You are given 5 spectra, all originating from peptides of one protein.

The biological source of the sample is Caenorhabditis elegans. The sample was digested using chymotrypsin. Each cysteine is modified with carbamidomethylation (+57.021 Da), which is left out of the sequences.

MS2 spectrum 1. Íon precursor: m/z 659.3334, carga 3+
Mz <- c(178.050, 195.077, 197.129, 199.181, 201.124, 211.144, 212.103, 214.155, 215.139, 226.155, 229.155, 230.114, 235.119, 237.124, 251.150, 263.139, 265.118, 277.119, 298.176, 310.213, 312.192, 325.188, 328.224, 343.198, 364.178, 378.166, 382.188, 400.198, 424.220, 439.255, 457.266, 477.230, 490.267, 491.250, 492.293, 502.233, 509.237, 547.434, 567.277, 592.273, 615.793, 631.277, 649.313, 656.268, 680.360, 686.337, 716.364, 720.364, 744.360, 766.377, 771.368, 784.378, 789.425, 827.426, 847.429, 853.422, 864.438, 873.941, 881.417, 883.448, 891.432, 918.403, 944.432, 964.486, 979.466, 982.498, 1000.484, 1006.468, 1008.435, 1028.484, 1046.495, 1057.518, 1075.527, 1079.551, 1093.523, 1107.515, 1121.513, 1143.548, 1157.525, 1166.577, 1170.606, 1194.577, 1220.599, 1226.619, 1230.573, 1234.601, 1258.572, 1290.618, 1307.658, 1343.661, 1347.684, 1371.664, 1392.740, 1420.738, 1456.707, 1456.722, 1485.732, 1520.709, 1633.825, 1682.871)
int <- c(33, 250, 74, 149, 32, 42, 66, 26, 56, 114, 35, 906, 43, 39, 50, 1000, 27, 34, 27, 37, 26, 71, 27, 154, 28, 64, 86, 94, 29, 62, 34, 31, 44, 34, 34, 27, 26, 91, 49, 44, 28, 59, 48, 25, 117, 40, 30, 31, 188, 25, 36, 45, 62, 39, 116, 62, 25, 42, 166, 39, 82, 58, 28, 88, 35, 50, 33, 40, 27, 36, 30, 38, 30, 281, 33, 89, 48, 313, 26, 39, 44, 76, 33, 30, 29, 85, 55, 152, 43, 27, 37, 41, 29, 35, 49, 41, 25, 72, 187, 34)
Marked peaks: y2 +PF 263.139, y3 +H 400.198, y6 +EEI 771.368, y7 +M[Oxidation] 918.403, y8 +K 1046.495, y9 +P 1143.548, y10 +F 1290.618, y12 +TE 1520.709, y14^2 +II 873.941, b2 +TQ 230.114, b3 +I 343.198, y3-18 382.188, y8-64 982.498, y8-18 1028.484, y9-64 1079.551, y10-64 1226.619, y12-64 1456.707, y14-64 1682.871, b2-18 212.103, b3-18 325.188, b4-17 439.255, internal IT-18 197.129, internal IT 215.139, internal PK 226.155, internal HP 235.119, internal IH 251.150, internal EF 277.119, internal IIT-18 310.213, internal IIT 328.224, internal TEF 378.166, internal IITE 457.266, internal ITEF 491.250, internal PKM[Oxidation]E 502.233, internal EEIH 509.237, internal PKM[Oxidation]EE 631.277, internal PKM[Oxidation]EEI 744.360
ID: TQIITEFPKM[Oxidation]EEIHPF
Certainty: very strong, 99%
Other contenders: none

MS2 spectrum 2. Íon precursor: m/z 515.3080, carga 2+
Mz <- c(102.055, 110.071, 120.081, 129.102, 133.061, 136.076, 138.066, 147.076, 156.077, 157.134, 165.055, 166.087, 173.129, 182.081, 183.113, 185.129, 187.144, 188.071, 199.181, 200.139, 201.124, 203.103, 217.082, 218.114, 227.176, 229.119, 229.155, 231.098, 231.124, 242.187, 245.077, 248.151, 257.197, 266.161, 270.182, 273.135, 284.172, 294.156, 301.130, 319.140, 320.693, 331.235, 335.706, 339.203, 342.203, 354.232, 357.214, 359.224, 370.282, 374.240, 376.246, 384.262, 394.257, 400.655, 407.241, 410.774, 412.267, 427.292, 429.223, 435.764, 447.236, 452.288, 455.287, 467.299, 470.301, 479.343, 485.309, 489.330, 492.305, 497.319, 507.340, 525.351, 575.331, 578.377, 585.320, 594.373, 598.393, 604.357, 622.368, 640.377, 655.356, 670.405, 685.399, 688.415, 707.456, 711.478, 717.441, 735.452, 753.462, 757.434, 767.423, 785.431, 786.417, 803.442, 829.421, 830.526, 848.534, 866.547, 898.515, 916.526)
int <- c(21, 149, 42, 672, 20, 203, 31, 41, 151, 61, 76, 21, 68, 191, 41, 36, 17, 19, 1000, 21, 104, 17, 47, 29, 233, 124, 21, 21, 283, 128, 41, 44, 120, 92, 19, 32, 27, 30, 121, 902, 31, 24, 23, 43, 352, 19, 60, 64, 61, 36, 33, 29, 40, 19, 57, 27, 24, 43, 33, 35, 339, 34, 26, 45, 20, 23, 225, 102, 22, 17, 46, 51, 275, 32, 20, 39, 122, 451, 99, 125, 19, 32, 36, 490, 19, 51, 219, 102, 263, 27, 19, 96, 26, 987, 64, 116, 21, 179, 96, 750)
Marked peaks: y1 +Y 182.081, y2 +H 319.140, y3 +K 447.236, y4 +K 575.331, y5 +L 688.415, y6 +D 803.442, y7 +L 916.526, b2 +IL 227.176, b3 +D 342.203, b4 +L 455.287, b6 +KK 711.478, b7 +H 848.534, y2-18 301.130, y3-18 429.223, y6-18 785.431, y6-17 786.417, y7-18 898.515, b7-18 830.526, a2 199.181, a4 427.292, internal LD-28 201.124, internal LD 229.119, internal LK 242.187, internal KK 257.197, internal KH 266.161, internal DLK 357.214, internal LKK 370.282, internal KKH 394.257, internal LDLK 470.301, internal DLKK 485.309, internal LKKH 507.340, imm H 110.071, imm Y 136.076
ID: ILDLKKHY
Certainty: very strong, 99%
Other contenders: none

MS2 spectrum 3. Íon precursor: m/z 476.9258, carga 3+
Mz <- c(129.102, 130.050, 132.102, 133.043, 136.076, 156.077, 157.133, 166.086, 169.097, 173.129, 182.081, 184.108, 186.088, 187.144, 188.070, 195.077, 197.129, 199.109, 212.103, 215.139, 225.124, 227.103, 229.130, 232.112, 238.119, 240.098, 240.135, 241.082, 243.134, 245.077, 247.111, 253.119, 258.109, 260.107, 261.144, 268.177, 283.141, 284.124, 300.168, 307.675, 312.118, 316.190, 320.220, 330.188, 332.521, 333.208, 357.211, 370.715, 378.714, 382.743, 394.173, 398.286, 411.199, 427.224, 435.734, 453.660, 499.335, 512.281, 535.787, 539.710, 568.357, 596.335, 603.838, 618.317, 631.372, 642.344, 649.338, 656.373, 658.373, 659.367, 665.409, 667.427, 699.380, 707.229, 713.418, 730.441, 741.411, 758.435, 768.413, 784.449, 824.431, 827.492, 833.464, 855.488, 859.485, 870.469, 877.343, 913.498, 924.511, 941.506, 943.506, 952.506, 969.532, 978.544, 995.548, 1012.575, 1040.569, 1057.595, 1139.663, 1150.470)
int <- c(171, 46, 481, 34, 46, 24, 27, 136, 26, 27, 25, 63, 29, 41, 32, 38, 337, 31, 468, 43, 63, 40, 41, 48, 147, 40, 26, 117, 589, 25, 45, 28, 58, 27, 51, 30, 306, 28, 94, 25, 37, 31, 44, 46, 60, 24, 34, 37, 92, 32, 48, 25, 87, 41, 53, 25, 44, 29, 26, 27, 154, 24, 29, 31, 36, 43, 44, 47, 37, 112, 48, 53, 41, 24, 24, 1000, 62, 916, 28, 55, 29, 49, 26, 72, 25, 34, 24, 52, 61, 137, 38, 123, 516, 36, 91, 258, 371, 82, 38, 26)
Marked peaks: y1 +L 132.102, y2 +E 261.144, b3 +KRI 398.286, b4 +T 499.335, b5 +C 659.367, b5^2 330.188, b6 +V 758.435, b7 +P 855.488, b8 +N 969.532, b9 +A 1040.569, b11^2 +QE 649.338, y2-18 243.134, b2-17 268.177, b5-17 642.344, b6-17 741.411, b6-18^2 370.715, b8-17 952.506, a5 631.372, a6 730.441, a7 827.492, a9 1012.575, internal PNA 283.141, internal PNAQ 411.199, imm C(cam) 133.043
ID: KRITCVPNAQEL
Certainty: very strong, 99%
Other contenders: none

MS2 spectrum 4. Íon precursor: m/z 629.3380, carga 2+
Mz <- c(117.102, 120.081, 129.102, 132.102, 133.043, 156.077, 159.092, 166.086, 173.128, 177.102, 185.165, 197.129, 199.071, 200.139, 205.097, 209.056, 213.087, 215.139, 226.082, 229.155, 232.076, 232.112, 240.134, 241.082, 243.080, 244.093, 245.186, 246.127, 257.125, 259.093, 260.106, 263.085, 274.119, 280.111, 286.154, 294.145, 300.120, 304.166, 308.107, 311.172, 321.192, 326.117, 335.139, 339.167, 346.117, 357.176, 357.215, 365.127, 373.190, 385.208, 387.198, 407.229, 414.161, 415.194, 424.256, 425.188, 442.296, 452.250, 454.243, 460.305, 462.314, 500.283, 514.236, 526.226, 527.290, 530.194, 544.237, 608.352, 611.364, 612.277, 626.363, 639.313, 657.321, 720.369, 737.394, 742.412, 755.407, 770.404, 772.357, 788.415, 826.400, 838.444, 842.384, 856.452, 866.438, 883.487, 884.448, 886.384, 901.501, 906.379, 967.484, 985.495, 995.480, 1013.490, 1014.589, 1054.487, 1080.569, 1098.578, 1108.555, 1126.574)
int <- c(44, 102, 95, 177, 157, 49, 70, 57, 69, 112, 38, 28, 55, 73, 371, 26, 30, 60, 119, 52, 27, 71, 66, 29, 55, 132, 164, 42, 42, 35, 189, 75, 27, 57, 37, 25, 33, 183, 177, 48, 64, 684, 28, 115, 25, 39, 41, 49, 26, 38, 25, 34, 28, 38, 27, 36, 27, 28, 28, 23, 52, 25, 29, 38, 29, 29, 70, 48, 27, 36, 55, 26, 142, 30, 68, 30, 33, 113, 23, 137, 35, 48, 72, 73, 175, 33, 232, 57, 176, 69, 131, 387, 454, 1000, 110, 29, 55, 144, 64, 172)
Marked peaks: y1 +L 132.102, y2 +L 245.186, y6 788.415, y7 +L 901.501, y8 +L 1014.589, b2 +EN 244.093, b3 +L 357.176, b5 +LR 626.363, b6 +E 755.407, b7 +E 884.448, b8 +E 1013.490, b9 +L 1126.574, y6-18 770.404, y7-18 883.487, b2-18 226.082, b3-18 339.167, b4-18 452.250, b5-18 608.352, b6-18 737.394, b7-18 866.438, b8-18 995.480, b9-18 1108.555, a7 856.452, a8 985.495, a9 1098.578, internal REE 415.194, internal REEE 544.237
ID: ENLLREEELL
Certainty: very strong, 99%
Other contenders: none

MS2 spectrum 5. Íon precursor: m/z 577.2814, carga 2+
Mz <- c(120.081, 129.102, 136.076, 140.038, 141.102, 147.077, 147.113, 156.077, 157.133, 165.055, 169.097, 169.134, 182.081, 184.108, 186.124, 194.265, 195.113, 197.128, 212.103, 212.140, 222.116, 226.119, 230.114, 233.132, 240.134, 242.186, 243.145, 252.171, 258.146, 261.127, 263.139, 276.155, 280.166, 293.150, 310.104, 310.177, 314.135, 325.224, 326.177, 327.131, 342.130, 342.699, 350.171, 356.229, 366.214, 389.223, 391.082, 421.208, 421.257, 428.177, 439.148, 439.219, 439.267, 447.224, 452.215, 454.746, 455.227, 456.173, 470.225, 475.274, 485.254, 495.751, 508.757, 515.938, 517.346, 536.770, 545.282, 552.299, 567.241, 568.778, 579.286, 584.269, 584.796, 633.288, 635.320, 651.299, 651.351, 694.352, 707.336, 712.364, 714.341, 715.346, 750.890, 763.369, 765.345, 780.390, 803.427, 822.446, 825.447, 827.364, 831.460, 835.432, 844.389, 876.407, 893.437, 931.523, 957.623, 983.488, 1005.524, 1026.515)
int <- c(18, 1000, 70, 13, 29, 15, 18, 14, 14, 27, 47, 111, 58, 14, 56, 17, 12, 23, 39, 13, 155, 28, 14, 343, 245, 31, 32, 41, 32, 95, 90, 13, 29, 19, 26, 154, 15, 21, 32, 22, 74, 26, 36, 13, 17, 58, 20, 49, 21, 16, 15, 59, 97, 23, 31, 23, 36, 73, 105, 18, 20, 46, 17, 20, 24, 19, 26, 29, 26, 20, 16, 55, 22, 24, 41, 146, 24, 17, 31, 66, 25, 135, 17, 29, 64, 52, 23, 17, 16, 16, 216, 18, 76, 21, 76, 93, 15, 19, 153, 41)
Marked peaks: y1 +Y 182.081, y2 +K 310.177, y3 +E 439.219, y5 +PD 651.299, y6 +N 765.345, y7 +K 893.437, y7^2 447.224, b2 +M[Oxidation]L 261.127, b3 +K 389.223, b6 +NPD 715.346, b7 +E 844.389, y2-17 293.150, y3-18 421.208, y5-18 633.288, y7-17 876.407, b2-64 197.128, b3-64 325.224, b4-64 439.267, b4-18 485.254, b6-64 651.351, b7-64 780.390, b7-17 827.364, a2 233.132, p-64^2 545.282, internal NPD 327.131, internal PDE 342.130, internal LKN 356.229, internal KNPD 455.227, internal NPDE 456.173, internal PDEK 470.225, imm Y 136.076
ID: M[Oxidation]LKNPDEKY
Certainty: very strong, 99%
Other contenders: none

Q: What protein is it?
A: Nucleolar GTP-binding protein 1 (nog-1, O44411).

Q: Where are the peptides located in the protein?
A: KRITCVPNAQEL (8-19), TQIITEFPKMEEIHPF (64-79), ILDLKKHY (459-466), MLKNPDEKY (467-475), ENLLREEELL (500-509).

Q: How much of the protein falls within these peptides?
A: Together they cover 55 out of 681 residues (8%).